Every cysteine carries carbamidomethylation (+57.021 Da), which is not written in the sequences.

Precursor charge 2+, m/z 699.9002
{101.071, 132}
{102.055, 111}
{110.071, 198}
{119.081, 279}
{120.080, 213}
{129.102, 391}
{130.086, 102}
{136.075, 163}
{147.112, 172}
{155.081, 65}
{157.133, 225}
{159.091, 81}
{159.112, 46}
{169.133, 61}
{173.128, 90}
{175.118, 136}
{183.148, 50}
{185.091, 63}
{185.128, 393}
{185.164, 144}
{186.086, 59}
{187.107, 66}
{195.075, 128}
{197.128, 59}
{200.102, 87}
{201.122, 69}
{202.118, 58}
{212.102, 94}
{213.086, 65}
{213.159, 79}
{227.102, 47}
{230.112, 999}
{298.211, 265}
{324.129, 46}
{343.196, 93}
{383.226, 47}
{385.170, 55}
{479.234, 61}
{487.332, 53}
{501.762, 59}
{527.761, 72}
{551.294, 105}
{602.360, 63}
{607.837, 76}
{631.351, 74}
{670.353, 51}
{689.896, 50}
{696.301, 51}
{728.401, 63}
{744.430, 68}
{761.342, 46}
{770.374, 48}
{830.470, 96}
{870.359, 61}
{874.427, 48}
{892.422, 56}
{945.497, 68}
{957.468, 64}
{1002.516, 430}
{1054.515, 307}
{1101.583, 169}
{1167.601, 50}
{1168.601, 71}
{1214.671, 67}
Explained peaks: 147.112 -> y1, 487.332 -> y4, 602.360 -> y5, 830.470 -> y7, 945.497 -> y8, 1002.516 -> y9, 501.762 -> y9²⁺, 1101.583 -> y10, 551.294 -> y10²⁺, 1214.671 -> y11, 607.837 -> y11²⁺, 185.128 -> b2, 298.211 -> b3, 129.102 -> y1-H2O, 130.086 -> y1-NH3, 157.133 -> a2
Interpretation: AILVGDLDDALRK (99%)
Mods: none | Formula: C61H107N17O20 | Precursor mass error: -1.4 ppm | Matched intensity: 35% | Cleavages seen: 8 of 12 | Precursor neutral mass: 1397.786 Da | Order not fixed by the main ion series: A1-I2, L7-D8, A10-R12
Another precursor seems to contribute: TQLPSAETFQFK (2+, m/z 698.86): 230.112 -> b2, 343.196 -> b3, 670.353 -> y5, 957.468 -> y8, 1054.515 -> y9, 1167.601 -> y10

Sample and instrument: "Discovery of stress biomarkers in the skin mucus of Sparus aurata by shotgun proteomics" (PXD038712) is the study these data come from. Organism of origin: Sparus aurata. Experimental condition: material: skin mucus; treatment: hypoxia. The proteins underwent trypsin digestion. Instrument for these spectra: Q Exactive.